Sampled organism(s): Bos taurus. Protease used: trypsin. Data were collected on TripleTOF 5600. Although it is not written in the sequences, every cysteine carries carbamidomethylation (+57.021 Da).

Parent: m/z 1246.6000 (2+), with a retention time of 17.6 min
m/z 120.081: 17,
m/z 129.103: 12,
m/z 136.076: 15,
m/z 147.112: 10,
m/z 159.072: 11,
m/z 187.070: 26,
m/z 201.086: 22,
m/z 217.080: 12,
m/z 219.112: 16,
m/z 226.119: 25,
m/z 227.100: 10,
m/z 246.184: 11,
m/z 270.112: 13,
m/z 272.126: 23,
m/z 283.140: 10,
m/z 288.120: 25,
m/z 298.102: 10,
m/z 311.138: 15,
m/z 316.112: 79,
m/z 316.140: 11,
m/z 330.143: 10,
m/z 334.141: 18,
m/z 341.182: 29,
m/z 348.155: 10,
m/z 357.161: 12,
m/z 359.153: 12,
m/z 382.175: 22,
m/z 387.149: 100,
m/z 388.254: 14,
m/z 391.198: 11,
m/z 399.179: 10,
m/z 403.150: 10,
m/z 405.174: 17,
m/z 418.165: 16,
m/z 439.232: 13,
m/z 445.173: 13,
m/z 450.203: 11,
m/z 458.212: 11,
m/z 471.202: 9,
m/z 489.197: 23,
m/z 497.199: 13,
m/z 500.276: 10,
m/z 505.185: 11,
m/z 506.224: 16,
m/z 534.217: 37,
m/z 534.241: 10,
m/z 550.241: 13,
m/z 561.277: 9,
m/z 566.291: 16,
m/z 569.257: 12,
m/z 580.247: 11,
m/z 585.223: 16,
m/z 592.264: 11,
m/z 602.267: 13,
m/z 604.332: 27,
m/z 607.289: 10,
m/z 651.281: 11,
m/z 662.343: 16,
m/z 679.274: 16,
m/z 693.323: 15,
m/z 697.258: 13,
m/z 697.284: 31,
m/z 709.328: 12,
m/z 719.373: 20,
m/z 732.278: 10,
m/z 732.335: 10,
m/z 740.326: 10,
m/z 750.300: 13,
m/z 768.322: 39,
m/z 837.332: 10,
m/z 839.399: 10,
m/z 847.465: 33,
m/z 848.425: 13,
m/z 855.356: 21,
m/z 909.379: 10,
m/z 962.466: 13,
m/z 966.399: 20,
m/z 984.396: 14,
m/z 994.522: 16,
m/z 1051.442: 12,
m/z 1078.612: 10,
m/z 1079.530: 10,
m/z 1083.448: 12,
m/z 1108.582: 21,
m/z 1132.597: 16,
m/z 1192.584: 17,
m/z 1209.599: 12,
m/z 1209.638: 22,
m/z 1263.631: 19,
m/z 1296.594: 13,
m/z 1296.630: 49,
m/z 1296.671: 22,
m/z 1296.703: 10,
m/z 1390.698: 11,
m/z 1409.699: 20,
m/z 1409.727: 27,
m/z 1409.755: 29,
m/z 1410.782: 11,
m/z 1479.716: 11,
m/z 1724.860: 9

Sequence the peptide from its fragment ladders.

The neutral mass is 2491.185 Da for the 2+ precursor at m/z 1246.6000.

Take water plus a proton (19.018) as the start and read the y series from the C-terminus:
y1 147.112: +128.094 = K
y2 246.184: +99.072 = V
y4 388.254: +142.070 = a mass that would fit A + A
y6 604.332: +216.078 = a gap (could be D + T, or E + S, in either order)
y8 847.465: +243.133 = a gap (could be D + K, or R + S, in either order)
y9 994.522: +147.057 = F
y10 1108.582: +114.060 = N
y 1409.727: +301.145 = a gap that this step does not resolve
y 1724.860: +315.133 = a gap (could be E + W, in either order)
From the last y ion to the intact peptide (MH+): 767.33 = a gap that this step does not resolve

b series, read from the N-terminus, beginning at a proton (1.007):
b 187.070: +186.063 = a gap (could be W, or A + D, or E + G, in either order)
b 316.112: +129.042 = E
b 387.149: +71.037 = A
b 534.217: +147.068 = F
b 697.284: +163.067 = Y
b 768.322: +71.038 = A
b 855.356: +87.034 = S
b 984.396: +129.040 = E
b 1083.448: +99.052 = V

These steps get as far as <186.063>EAFYASEV<301.145>NF<243.133><216.078><142.070>VK, leaving the gaps open.

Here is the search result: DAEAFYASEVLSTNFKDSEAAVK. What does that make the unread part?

DA accounts for the 186.063 gap (calc. 186.064).
LST accounts for the 301.145 gap (calc. 301.164).
KD accounts for the 243.133 gap (calc. 243.122).
SE accounts for the 216.078 gap (calc. 216.075).
AA accounts for the 142.070 gap (calc. 142.074).
The whole peptide comes to 2491.175 Da, against 2491.185 measured.

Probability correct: 0.99
Ion assignments: y1 = 147.112 | y2 = 246.184 | y4 = 388.254 | y6 = 604.332 | y8 = 847.465 | y9 = 994.522 | y10 = 1108.582 | y11 = 1209.599 | y12 = 1296.630 | y13 = 1409.727 | y16 = 1724.860 | b2 = 187.070 | b3 = 316.112 | b4 = 387.149 | b5 = 534.217 | b6 = 697.284 | b7 = 768.322 | b8 = 855.356 | b9 = 984.396 | b10 = 1083.448 | y1-H2O = 129.103 | y5-NH3 = 500.276 | y11-NH3 = 1192.584 | b3-H2O = 298.102 | b6-H2O = 679.274 | b7-H2O = 750.300 | b8-H2O = 837.332 | b9-H2O = 966.399 | a3 = 288.120 | a4 = 359.153 | a5 = 506.224 | a7 = 740.326 | internal AE = 201.086 | internal SE = 217.080 | internal AF = 219.112 | internal FY = 311.138 | internal EAF-H2O = 330.143 | internal EAF = 348.155 | internal AFY = 382.175 | internal FKD = 391.198 | imm. F = 120.081 | imm. Y = 136.076